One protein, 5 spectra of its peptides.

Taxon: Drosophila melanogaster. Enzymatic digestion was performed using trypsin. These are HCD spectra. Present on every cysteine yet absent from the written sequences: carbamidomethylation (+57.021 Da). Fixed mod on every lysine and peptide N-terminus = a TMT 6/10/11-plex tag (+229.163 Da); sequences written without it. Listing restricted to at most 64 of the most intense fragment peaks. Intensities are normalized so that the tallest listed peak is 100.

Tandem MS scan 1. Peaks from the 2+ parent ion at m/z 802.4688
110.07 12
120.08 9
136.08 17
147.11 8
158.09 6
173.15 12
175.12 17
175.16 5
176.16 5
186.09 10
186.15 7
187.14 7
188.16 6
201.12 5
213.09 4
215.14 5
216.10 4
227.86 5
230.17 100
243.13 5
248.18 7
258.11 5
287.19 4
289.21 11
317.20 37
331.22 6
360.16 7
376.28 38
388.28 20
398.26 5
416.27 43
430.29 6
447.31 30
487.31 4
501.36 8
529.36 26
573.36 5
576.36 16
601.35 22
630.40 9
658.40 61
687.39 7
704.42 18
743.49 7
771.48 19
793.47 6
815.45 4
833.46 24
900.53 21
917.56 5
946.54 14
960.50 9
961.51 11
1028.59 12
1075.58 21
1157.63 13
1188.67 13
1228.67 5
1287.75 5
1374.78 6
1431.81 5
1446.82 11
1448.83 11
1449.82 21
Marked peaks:
* 215.14 = int. IE-CO
* 230.17 = tag ion
* 243.13 = int. IE
* 258.11 = int. EQ
* 289.21 = a1
* 317.20 = b1
* 376.28 = y1
* 388.28 = a2
* 398.26 = b2-H2O
* 416.27 = b2
* 430.29 = y2-NH3
* 447.31 = y2
* 501.36 = a3
* 529.36 = b3
* 576.36 = y3
* 630.40 = a4
* 658.40 = b4
* 687.39 = y4-NH3
* 704.42 = y4
* 743.49 = a5
* 771.48 = b5
* 793.47 = p-H2O^2
* 815.45 = y5-H2O
* 833.46 = y5
* 900.53 = b6
* 946.54 = y6
* 1028.59 = b7
* 1075.58 = y7
* 1157.63 = b8
* 1188.67 = y8
* 1228.67 = b9
* 1287.75 = y9
Call: SVIEIEQEAK
Est. probability: 0.99
Other candidates: none in contention

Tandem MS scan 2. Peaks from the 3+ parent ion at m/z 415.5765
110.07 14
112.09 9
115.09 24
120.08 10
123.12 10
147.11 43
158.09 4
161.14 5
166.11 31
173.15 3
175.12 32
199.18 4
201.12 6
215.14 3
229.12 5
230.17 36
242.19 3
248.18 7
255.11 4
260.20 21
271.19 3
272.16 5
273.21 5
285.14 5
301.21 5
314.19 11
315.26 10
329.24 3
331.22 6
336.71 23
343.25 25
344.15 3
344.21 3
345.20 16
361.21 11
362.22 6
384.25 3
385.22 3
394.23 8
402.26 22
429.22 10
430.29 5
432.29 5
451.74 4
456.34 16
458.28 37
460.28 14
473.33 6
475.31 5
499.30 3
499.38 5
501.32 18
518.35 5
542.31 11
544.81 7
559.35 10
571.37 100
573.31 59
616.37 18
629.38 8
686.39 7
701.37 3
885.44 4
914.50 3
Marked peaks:
* 112.09 = R-NH3 immonium
* 158.09 = y1-NH3
* 166.11 = y2^2
* 175.12 = y1
* 230.17 = tag ion
* 314.19 = y2-NH3
* 315.26 = a1
* 331.22 = y2
* 336.71 = y5^2
* 343.25 = b1
* 344.15 = int. DDL
* 385.22 = y6-H2O^2
* 394.23 = y6^2
* 429.22 = y3-NH3
* 430.29 = a2
* 451.74 = y7^2
* 458.28 = b2
* 542.31 = y4-NH3
* 573.31 = b3
* 686.39 = b4
* 885.44 = y7-NH3
* 914.50 = b6
Call: LDDLLDRR
Est. probability: 0.99
Other candidates: none in contention

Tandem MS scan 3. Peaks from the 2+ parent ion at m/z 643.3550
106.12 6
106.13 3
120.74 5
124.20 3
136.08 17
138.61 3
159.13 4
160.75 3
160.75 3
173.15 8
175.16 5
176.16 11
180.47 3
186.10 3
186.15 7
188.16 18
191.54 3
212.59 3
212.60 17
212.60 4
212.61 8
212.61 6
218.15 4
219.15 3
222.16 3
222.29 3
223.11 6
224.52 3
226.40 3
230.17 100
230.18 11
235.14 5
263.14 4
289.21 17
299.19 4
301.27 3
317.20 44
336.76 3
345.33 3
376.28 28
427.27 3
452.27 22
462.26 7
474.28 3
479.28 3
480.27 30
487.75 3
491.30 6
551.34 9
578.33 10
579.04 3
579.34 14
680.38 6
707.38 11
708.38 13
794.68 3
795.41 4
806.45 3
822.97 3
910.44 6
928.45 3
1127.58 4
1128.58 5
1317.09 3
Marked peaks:
* 136.08 = Y immonium
* 230.17 = tag ion
* 235.14 = int. YV-CO
* 263.14 = int. YV
* 289.21 = a1
* 317.20 = b1
* 376.28 = y1
* 452.27 = a2
* 462.26 = b2-H2O
* 474.28 = y2-NH3
* 480.27 = b2
* 491.30 = y2
* 551.34 = a3
* 578.33 = y3
* 579.34 = b3
* 680.38 = a4
* 707.38 = y4
* 708.38 = b4
* 795.41 = b5
* 806.45 = y5
* 910.44 = b6
Call: SYVESDK
Est. probability: 0.99
Other candidates: none in contention

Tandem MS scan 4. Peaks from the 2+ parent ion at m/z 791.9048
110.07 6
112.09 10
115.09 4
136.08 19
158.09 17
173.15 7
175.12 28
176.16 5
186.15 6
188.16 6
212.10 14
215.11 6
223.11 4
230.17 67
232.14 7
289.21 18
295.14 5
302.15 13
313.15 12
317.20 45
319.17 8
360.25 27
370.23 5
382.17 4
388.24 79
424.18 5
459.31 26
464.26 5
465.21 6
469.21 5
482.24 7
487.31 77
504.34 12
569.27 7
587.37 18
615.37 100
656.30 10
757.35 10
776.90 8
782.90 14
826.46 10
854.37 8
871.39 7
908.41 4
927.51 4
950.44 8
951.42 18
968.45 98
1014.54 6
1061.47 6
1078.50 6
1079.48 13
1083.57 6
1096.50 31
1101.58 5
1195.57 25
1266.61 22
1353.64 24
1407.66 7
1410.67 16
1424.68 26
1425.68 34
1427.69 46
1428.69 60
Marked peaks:
* 112.09 = R-NH3 immonium
* 136.08 = Y immonium
* 158.09 = y1-NH3
* 175.12 = y1
* 212.10 = int. PN
* 215.11 = y2-NH3
* 230.17 = tag ion
* 232.14 = y2
* 289.21 = a1
* 295.14 = int. PNT-H2O
* 302.15 = y3-NH3
* 313.15 = int. PNT
* 317.20 = b1
* 319.17 = y3
* 360.25 = a2
* 370.23 = b2-H2O
* 388.24 = b2
* 459.31 = a3
* 465.21 = y4-NH3
* 482.24 = y4
* 487.31 = b3
* 569.27 = y5
* 587.37 = a4
* 615.37 = b4
* 656.30 = y6
* 757.35 = y7
* 782.90 = p-H2O^2
* 826.46 = b6
* 854.37 = y8-NH3
* 871.39 = y8
* 927.51 = b7
* 950.44 = y9-H2O
* 951.42 = y9-NH3
* 968.45 = y9
* 1014.54 = b8
* 1078.50 = y10-H2O
* 1079.48 = y10-NH3
* 1083.57 = b9-H2O
* 1096.50 = y10
* 1101.58 = b9
* 1195.57 = y11
* 1266.61 = y12
Call: SAVQPNTSSYSGR
Est. probability: 0.99
Other candidates: none in contention

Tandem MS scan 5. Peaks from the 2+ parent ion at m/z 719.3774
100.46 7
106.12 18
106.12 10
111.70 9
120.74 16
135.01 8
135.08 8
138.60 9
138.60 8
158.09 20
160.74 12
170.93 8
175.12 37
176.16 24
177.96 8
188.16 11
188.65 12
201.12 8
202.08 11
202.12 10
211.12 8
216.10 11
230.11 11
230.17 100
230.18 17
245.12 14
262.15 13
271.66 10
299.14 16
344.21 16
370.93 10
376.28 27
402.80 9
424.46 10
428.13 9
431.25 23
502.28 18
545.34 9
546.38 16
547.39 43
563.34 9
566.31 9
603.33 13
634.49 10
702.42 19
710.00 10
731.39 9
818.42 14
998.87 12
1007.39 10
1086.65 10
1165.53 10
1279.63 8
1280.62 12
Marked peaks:
* 158.09 = y1-NH3
* 175.12 = y1
* 230.17 = tag ion
* 245.12 = y2-NH3
* 262.15 = y2
* 344.21 = b1
* 431.25 = b2
* 502.28 = b3
* 603.33 = b4
* 731.39 = b5
* 818.42 = b6
Call: NSATQSIASSSR
Est. probability: 0.99
Other candidates: none in contention

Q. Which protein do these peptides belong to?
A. Nucleosome-remodeling factor subunit NURF301 (E(bx), Q9W0T1).